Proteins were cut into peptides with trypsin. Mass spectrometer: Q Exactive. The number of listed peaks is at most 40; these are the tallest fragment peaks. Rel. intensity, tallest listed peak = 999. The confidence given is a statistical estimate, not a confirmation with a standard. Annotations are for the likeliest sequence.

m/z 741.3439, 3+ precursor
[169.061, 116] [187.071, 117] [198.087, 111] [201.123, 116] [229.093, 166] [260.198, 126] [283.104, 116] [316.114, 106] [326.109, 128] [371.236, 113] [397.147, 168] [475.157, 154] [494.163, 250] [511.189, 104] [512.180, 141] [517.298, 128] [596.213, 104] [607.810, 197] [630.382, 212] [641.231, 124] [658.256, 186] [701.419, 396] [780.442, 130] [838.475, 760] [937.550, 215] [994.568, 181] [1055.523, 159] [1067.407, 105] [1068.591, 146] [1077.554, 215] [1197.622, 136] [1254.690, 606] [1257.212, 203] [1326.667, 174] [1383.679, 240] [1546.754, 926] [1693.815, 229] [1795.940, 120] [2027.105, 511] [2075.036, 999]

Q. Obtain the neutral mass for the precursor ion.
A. M = (m/z − 1.00728) × 3 = 2221.010 Da.

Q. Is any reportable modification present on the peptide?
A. No, none.

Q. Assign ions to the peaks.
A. y2 = 260.198 | y4 = 517.298 | y5 = 630.382 | y6 = 701.419 | y7 = 838.475 | y8 = 937.550 | y9 = 1068.591 | y10 = 1197.622 | y11 = 1326.667 | y12 = 1383.679 | y13 = 1546.754 | y14 = 1693.815 | b2 = 187.071 | b2-H2O = 169.061 | b4-H2O = 283.104 | b5-H2O = 397.147 | b6-H2O = 511.189 | b6-NH3 = 512.180 | b7-H2O = 658.256 | internal-NN = 229.093 | internal-GEE = 316.114

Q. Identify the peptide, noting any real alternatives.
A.
  EGGGNNFYGEEMVHALEQLK	99%